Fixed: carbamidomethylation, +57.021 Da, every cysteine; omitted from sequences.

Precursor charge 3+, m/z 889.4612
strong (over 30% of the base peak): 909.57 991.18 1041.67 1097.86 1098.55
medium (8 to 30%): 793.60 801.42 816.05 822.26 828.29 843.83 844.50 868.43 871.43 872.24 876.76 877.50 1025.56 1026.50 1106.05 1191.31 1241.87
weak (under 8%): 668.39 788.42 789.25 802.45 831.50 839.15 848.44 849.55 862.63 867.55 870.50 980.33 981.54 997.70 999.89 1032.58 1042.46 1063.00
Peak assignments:
1041.67  y20²⁺
991.18  y19²⁺
1097.86  y21²⁺
909.57  y18²⁺
843.83  y17²⁺
1191.31  y22²⁺
793.60  y16²⁺
828.29  y23³⁺
1241.87  y23²⁺
801.42  y7
1032.58  y20-H2O²⁺
831.50  b7-H2O
668.39  b6-H2O
802.45  y7 M+1
980.33  b8
Hits: {"IATWLTYMTNVDAGGATVFTHIGVK": 0.90}
Calculated mass: 2665.3574 Da | Precursor error: +1.6 ppm | Bonds covered: 9 of 24 | Measured neutral mass: 2665.362 Da | Residues whose order the peaks leave open: I1-A2, N10-V18, F19-K25

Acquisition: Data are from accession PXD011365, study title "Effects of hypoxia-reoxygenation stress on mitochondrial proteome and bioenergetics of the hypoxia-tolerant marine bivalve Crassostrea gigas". Sample species: Magallana gigas. Recorded for this sample: material: gill mitochondria; extract: phosphoprotein-enriched mitochondrial proteins. Cleaved with trypsin. The fragment scans are low resolution (about ±0.5 m/z).